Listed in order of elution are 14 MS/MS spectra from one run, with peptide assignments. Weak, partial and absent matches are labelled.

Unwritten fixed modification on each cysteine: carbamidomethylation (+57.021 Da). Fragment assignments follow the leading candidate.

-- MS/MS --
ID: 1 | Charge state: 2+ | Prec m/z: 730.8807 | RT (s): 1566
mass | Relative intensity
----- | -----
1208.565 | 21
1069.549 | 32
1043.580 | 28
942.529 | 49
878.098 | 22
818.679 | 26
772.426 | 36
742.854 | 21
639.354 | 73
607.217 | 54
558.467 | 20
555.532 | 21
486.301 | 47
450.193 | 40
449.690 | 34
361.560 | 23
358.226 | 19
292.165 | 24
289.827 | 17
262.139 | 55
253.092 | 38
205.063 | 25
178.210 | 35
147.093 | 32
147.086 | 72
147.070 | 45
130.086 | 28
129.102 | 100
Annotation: 486.301 y4 | 772.426 y7 | 942.529 y9 | 1043.580 y10 | 205.063 b2
What it could be:
1) GM(+15.99)AAATGINATPTIR	90%
Monoisotopic mass: 1459.7453 Da
Backbone bonds with an ion: 5 of 14
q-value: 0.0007

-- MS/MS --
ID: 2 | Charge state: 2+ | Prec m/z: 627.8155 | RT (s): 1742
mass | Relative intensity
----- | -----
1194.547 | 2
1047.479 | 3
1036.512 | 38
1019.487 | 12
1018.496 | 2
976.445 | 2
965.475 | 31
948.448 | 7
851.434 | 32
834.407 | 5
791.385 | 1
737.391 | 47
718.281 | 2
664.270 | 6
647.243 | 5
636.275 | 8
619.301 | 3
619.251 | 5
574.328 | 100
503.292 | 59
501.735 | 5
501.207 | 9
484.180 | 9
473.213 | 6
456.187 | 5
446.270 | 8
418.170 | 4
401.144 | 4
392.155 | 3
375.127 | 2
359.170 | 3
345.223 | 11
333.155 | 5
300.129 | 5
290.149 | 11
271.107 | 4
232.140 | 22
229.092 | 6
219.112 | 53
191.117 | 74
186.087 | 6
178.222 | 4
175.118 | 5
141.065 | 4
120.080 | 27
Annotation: 175.118 y1 | 232.140 y2 | 345.223 y3 | 446.270 y4 | 503.292 y5 | 574.328 y6 | 737.391 y7 | 851.434 y8 | 965.475 y9 | 1036.512 y10 | 219.112 b2 | 290.149 b3 | 834.407 y8-NH3 | 948.448 y9-NH3 | 1018.496 y10-H2O | 1019.487 y10-NH3 | 501.207 b5-NH3 | 664.270 b6-NH3 | 191.117 a2 | 619.301 prec-NH3²⁺ | 186.087 int(AN) | 229.092 int(NN) | 300.129 int(ANN) | 333.155 int(FAN) | 392.155 int(NNY) | 120.080 imm(F)
What it could be:
1) AFANNYAGTIGR	99%
Monoisotopic mass: 1253.6153 Da
Backbone bonds with an ion: 10 of 11
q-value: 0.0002

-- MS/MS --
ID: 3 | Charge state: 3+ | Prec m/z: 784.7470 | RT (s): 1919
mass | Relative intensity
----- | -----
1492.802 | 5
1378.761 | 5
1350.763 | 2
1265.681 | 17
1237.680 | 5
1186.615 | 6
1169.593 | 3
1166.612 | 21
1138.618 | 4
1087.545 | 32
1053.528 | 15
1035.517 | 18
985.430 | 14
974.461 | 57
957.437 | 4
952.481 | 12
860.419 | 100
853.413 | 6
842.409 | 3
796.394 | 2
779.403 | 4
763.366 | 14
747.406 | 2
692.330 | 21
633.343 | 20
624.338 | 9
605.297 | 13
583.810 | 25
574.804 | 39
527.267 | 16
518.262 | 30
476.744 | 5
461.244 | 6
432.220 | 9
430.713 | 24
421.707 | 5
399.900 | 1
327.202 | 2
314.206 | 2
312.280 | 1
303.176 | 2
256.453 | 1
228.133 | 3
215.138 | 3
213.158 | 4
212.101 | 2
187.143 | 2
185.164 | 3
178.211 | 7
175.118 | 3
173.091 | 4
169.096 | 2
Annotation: 175.118 y1 | 303.176 y3 | 461.244 y5 | 605.297 y7 | 692.330 y8 | 763.366 y9 | 860.419 y10 | 430.713 y10²⁺ | 974.461 y11 | 1087.545 y12 | 1186.615 y13 | 173.091 b2 | 796.394 b8 | 853.413 b9 | 952.481 b10 | 476.744 b10²⁺ | 1053.528 b11 | 527.267 b11²⁺ | 1166.612 b12 | 583.810 b12²⁺ | 1265.681 b13 | 633.343 b13²⁺ | 1378.761 b14 | 1492.802 b15 | 842.409 y10-H2O | 421.707 y10-H2O²⁺ | 957.437 y11-NH3 | 1169.593 y13-NH3 | 1035.517 b11-H2O | 518.262 b11-H2O²⁺ | 574.804 b12-H2O²⁺ | 624.338 b13-H2O²⁺ | 1138.618 a12 | 1237.680 a13 | 1350.763 a14 | 169.096 int(AP) | 185.164 int(LV-CO) | 187.143 int(TL-CO) | 212.101 int(NP) | 213.158 int(LV) | 215.138 int(TL) | 228.133 int(IN) | 314.206 int(VTL) | 327.202 int(VIN)
What it could be:
1) TAPRPEGSGVTLVINPASGSGTGAR	99%
Monoisotopic mass: 2351.2193 Da
Backbone bonds with an ion: 15 of 24
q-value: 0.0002

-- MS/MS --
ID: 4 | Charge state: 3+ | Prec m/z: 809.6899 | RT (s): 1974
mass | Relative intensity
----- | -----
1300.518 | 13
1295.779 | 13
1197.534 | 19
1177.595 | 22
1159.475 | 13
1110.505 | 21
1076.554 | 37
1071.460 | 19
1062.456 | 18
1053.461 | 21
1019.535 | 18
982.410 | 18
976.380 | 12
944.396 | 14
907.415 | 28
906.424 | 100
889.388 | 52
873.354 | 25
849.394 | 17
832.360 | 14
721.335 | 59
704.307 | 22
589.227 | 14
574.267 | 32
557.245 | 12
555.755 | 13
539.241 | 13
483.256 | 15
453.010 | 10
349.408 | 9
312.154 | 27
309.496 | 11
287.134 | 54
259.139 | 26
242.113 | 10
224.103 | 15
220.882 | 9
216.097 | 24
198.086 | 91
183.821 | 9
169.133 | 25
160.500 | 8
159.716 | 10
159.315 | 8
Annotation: 574.267 y5 | 721.335 y6 | 849.394 y7 | 1110.505 y10 | 555.755 y10²⁺ | 1197.534 y11 | 216.097 b3 | 287.134 b4 | 483.256 b6 | 1159.475 b13 | 557.245 y5-NH3 | 704.307 y6-NH3 | 832.360 y7-NH3 | 889.388 y8-NH3 | 198.086 b3-H2O | 1300.518 b15-NH3 | 1053.461 b22-H2O²⁺ | 259.139 a4 | 312.154 int(PVD)
What it could be:
1) GSAAPVDSSANSDASGFGQFNRGNN	90%
Monoisotopic mass: 2426.0483 Da
Backbone bonds with an ion: 9 of 24
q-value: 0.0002

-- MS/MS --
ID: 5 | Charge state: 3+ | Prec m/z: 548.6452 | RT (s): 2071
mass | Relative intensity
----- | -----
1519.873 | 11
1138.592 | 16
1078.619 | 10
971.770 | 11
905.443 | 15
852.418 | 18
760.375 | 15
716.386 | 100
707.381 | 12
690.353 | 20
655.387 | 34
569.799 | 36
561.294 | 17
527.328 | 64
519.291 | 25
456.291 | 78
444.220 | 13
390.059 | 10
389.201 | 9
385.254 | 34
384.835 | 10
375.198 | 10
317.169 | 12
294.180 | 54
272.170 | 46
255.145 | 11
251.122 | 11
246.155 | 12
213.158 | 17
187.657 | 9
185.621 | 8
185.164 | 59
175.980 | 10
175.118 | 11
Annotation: 175.118 y1 | 272.170 y2 | 385.254 y3 | 456.291 y4 | 527.328 y5 | 655.387 y6 | 1138.592 y11 | 569.799 y11²⁺ | 716.386 y14²⁺ | 213.158 b2 | 255.145 y2-NH3 | 707.381 y14-H2O²⁺ | 185.164 a2 | 294.180 int(PPV) | 519.291 int(PPVPQ)
What it could be:
1) VLPPVPQNGSQAALPR	99%
Monoisotopic mass: 1642.9155 Da
Backbone bonds with an ion: 8 of 15
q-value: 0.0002

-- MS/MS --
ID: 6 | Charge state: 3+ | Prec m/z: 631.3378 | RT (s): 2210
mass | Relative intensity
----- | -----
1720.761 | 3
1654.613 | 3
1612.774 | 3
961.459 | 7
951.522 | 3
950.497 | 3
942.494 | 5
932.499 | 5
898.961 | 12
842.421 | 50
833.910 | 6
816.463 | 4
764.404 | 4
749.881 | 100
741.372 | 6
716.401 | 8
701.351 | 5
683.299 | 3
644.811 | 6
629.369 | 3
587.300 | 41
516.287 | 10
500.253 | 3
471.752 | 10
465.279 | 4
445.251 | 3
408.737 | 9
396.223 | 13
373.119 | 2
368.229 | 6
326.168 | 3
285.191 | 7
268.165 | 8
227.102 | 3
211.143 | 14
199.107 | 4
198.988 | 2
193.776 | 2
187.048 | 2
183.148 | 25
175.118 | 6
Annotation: 175.118 y1 | 445.251 y4 | 516.287 y5 | 629.369 y6 | 716.401 y7 | 942.494 y9 | 471.752 y9²⁺ | 950.497 b9 | 764.404 b7-H2O | 932.499 b9-H2O
What it could be:
1) ELGWKPAPAPESIAQAAR	90%
Monoisotopic mass: 1890.9952 Da
Backbone bonds with an ion: 6 of 17
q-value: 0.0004

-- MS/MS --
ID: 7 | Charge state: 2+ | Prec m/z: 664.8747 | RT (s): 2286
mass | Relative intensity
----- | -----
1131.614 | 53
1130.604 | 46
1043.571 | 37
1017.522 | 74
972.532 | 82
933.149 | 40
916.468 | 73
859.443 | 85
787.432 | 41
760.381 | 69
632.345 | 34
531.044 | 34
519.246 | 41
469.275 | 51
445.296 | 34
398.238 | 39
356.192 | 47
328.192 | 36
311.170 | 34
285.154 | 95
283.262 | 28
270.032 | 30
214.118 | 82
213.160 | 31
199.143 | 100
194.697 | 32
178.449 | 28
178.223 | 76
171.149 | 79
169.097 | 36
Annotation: 787.432 y8 | 916.468 y9 | 1017.522 y10 | 1130.604 y11 | 199.143 b2 | 171.149 a2 | 1131.614 y11 M+1
What it could be:
1) VVLTEQALADAAK	90%
Monoisotopic mass: 1327.7347 Da
Backbone bonds with an ion: 4 of 12
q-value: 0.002
Probably mixed in: AAAAALVEAGADAVK, 2+, precursor 664.36. Ions: 214.118 b3 | 285.154 b4 | 356.192 b5 | 469.275 b6 | 760.381 y8 | 972.532 y10 | 1043.571 y11

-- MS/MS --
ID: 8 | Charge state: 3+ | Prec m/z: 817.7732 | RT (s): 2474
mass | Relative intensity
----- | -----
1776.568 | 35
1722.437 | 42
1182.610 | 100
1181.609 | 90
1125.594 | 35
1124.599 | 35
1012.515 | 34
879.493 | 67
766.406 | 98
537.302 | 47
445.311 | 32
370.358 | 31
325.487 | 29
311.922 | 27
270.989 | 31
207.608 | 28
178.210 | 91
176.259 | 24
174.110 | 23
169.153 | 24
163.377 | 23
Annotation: 537.302 y4 | 766.406 y6 | 879.493 y7 | 1124.599 y10 | 1181.609 y11 | 1012.515 b11-NH3 | 1125.594 b12-NH3 | 1182.610 y11 M+1
What it could be:
1) AIKNNLFGGGGLQGGSTITQQYVK	60%
2) something unlisted	40%

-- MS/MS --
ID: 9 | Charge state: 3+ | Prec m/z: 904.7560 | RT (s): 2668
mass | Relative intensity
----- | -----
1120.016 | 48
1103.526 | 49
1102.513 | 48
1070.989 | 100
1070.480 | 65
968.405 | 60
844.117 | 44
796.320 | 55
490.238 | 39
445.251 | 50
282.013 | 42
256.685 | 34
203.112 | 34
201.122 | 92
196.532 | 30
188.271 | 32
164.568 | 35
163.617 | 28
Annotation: 445.251 y4 | 1102.513 y9 | 1070.480 y18²⁺ | 1120.016 y19²⁺ | 201.122 a2 | 1070.989 y18²⁺ M+1 | 1103.526 y9 M+1
What it could be:
1) DLSGTVFNTGGCKSWYLDEHGVNR	60%
2) something unlisted	40%

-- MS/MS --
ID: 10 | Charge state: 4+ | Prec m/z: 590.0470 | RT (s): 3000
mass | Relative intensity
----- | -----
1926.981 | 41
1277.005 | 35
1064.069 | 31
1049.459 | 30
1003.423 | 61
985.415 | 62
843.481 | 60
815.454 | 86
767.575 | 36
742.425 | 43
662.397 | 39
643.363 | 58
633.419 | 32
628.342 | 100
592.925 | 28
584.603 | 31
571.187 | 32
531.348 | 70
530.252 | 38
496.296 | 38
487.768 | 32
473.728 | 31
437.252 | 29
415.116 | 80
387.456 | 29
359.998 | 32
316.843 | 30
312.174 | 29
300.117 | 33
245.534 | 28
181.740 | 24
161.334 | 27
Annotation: 312.174 y2 | 496.296 y4 | 643.363 y5 | 742.425 y6 | 843.481 y7 | 628.342 y11²⁺ | 437.252 b4 | 1003.423 b9 | 985.415 b9-H2O | 300.117 int(PSD)
What it could be:
1) IVHSCGFDSVPSDLTVFALHR	90%
Monoisotopic mass: 2356.1634 Da
Backbone bonds with an ion: 8 of 20
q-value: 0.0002

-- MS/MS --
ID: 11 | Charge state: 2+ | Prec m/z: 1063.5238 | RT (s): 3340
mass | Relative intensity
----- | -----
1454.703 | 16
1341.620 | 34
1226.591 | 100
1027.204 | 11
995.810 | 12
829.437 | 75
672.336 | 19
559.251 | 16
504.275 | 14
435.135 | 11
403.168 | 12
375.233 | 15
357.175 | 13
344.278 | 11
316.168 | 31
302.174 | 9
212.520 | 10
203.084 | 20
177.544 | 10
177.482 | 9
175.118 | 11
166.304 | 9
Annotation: 175.118 y1 | 375.233 y3 | 504.275 y4 | 829.437 y7 | 1226.591 y11 | 1341.620 y12 | 1454.703 y13 | 203.084 b2 | 316.168 b3 | 672.336 b7 | 357.175 int(LDGA)
What it could be:
1) AMILDGAIDPNADPVEESIR	90%
Monoisotopic mass: 2125.0361 Da
Backbone bonds with an ion: 9 of 19
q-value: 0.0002

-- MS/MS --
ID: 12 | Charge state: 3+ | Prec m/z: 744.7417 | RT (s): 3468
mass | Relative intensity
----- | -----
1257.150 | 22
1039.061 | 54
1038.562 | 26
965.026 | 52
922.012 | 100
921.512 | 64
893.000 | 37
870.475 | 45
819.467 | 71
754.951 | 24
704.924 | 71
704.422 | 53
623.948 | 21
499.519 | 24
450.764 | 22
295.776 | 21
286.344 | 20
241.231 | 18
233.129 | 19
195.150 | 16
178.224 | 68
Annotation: 704.422 y14²⁺ | 754.951 y15²⁺ | 819.467 y16²⁺ | 893.000 y17²⁺ | 921.512 y18²⁺ | 965.026 y19²⁺ | 1038.562 y20²⁺ | 704.924 y14²⁺ M+1 | 922.012 y18²⁺ M+1 | 1039.061 y20²⁺ M+1
What it could be:
1) GVFSGFETPTLVGTPGLALGRR	90%
Monoisotopic mass: 2231.2063 Da
Backbone bonds with an ion: 7 of 21
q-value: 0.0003

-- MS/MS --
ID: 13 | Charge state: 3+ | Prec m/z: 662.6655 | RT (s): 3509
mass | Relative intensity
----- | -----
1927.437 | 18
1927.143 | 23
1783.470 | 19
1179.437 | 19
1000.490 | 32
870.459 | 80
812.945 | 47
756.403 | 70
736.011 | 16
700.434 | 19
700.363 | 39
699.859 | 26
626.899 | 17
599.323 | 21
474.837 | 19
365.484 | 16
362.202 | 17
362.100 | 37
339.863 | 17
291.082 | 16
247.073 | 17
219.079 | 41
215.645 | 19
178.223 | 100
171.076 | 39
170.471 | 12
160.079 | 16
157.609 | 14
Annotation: 1000.490 y8 | 699.859 y11²⁺ | 756.403 y12²⁺ | 812.945 y13²⁺ | 870.459 y14²⁺ | 247.073 b2 | 362.100 b3 | 219.079 a2 | 700.363 y11²⁺ M+1
What it could be:
1) DMDLLERLPEEEVELR	90%
Monoisotopic mass: 1984.9776 Da
Backbone bonds with an ion: 5 of 15
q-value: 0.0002

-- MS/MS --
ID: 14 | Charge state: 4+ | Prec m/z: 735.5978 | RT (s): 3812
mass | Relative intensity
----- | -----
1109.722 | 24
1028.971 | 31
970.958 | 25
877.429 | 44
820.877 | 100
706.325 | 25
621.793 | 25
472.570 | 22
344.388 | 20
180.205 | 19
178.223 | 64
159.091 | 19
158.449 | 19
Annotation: 706.325 y11²⁺ | 820.877 y14²⁺ | 877.429 y15²⁺ | 159.091 imm(W)
What it could be:
1) DSQELALQDWLGTAGFDRPEDHWPR	60%
2) something unlisted	40%

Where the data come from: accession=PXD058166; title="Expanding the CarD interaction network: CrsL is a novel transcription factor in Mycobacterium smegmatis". Taxon: Mycolicibacterium smegmatis. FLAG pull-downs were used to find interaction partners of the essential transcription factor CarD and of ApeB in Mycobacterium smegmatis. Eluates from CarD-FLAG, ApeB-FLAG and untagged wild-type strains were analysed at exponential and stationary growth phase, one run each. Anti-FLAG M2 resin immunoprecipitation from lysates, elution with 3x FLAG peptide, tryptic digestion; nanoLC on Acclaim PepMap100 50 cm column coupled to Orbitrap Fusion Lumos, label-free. Proteins were cut into peptides with trypsin. Acquisition details: instrument Orbitrap Fusion Lumos, fragmentation HCD.